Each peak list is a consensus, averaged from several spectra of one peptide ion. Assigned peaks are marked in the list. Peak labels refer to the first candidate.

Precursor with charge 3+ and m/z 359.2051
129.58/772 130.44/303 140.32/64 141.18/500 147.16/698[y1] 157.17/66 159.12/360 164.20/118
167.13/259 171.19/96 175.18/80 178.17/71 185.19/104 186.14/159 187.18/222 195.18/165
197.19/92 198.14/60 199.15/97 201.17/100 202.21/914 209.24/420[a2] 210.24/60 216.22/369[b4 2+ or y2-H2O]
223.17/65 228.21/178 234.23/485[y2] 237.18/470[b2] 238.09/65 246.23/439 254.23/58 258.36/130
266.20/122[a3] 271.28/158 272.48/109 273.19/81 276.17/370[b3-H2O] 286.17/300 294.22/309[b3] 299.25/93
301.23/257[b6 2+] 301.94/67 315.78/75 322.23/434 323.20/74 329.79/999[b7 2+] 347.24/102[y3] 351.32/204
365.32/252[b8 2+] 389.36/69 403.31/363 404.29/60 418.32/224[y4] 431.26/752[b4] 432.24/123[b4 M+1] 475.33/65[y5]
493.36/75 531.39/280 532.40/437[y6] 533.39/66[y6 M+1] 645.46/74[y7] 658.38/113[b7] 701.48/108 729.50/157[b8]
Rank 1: HVGHLGGALSK (confidence 0.99)
Matched intensity: 46%
Cleavages seen: 9 of 10
Residues the ladder does not order: H1-V2

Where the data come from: The sample comes from Zea mays. MS2 fragmentation method: HCD. The fragment scans are low resolution (about ±0.5 m/z).